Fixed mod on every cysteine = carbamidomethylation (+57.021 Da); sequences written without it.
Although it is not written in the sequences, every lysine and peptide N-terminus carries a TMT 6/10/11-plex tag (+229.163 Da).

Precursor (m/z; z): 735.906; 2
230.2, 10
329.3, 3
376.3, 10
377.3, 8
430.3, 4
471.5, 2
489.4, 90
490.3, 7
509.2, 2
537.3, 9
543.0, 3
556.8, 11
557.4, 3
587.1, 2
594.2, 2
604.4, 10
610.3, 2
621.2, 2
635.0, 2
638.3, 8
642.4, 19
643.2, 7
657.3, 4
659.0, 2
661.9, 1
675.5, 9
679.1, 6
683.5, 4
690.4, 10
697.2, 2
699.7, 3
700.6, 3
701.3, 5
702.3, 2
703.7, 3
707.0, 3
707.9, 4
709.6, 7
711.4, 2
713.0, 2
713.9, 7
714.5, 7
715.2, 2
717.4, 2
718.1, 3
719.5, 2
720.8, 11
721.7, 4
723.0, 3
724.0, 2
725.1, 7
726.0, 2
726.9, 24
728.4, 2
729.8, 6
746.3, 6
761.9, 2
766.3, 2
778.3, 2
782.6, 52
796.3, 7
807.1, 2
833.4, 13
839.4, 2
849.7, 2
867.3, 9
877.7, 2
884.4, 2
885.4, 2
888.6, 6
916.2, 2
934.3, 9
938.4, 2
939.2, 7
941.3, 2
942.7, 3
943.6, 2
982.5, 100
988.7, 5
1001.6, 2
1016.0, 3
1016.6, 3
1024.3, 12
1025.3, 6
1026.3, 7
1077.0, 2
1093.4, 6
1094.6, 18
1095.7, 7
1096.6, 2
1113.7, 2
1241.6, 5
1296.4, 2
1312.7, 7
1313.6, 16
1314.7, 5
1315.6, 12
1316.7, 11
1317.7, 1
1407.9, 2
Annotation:
m/z 376.3: y1 +K
m/z 489.4: y2 +L
m/z 604.4: y3 +D
m/z 675.5: y4 +A
m/z 833.4: y6 +SA
m/z 1094.6: y8 +CT
m/z 537.3: b2 +FC
m/z 638.3: b3 +T
m/z 796.3: b5 +SA
m/z 867.3: b6 +A
m/z 982.5: b7 +D
m/z 778.3: b5-H2O
m/z 509.2: a2
m/z 610.3: a3
m/z 726.9: p-H2O++
m/z 490.3: y2 iso1
Best candidate: FCTSAADLK
Assignment confidence: 99%
Modifications: only the fixed ones
Elemental formula: C59[13C]8H109N13[15N]2O19S
Theoretical neutral mass: 1469.7954 Da
Matched intensity: 43%
Bonds covered: 7 of 8
Organism: Mus musculus
Residues the ladder does not order: S4-A5

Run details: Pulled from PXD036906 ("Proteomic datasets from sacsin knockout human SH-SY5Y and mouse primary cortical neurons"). The origin of the sample is Mus musculus. Proteolytic enzyme: trypsin. Precursors were fragmented using CID. Fragments were measured at unit resolution, so match them within 0.5 m/z.